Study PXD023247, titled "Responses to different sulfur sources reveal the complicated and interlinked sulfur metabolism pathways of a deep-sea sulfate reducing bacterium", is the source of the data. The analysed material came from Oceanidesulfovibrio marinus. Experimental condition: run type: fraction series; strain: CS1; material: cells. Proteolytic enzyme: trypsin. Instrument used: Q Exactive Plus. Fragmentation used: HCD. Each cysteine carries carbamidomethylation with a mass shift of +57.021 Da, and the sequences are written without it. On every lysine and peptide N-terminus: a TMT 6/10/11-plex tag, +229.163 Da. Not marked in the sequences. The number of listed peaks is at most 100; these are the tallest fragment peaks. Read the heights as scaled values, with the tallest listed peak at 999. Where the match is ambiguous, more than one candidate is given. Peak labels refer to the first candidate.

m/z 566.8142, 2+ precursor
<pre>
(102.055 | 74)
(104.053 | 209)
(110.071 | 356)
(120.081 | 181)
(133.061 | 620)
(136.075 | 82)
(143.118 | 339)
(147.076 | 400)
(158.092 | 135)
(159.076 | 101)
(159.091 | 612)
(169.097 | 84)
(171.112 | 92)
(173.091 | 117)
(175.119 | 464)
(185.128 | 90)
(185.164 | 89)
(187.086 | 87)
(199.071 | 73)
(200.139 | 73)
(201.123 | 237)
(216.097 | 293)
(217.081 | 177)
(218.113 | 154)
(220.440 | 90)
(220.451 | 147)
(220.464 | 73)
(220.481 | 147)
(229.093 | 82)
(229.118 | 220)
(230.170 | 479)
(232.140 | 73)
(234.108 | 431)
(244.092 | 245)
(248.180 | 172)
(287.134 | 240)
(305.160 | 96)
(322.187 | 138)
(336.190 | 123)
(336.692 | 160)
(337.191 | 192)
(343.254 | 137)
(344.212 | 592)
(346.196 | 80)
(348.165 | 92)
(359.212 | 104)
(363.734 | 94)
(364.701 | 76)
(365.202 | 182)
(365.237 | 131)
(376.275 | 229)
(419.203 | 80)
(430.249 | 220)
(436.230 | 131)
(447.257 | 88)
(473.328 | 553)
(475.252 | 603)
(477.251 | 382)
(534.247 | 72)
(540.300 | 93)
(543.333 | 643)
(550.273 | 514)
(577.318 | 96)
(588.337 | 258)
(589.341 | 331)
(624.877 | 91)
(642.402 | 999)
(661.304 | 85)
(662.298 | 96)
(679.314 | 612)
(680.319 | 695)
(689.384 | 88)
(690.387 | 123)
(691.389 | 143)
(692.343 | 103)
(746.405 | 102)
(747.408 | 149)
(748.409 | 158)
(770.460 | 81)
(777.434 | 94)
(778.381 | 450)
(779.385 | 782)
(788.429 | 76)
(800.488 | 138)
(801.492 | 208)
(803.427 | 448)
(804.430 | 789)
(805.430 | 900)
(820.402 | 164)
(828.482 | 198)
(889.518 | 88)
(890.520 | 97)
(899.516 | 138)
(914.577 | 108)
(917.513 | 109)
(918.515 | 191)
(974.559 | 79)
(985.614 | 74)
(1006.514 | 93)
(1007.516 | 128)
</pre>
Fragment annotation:
* 102.055 = immonium E
* 133.061 = y1
* 159.091 = immonium W
* 216.097 = y2-H2O
* 217.081 = y2-NH3
* 230.170 = whole tag
* 234.108 = y2
* 287.134 = y3-H2O
* 359.212 = b1
* 430.249 = b2
* 543.333 = b3
* 642.402 = b4
* 800.488 = a5
* 828.482 = b5
* 899.516 = b6
Peptide call: EAIVWATN, probability 0.99
Modified residues: only the fixed ones
Formula: C49[13C]4H82N11[15N]O15
Mass error: +1.0 ppm
Bonds covered: 7 of 7
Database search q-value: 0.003
Protein: ABC transporter substrate-binding protein (DQK91_19555, A0A6P1ZEQ2)
Location: 292-299
Organism: Oceanidesulfovibrio marinus
Neutral mass: 1131.614 Da
Specificity: one end was not made by the enzyme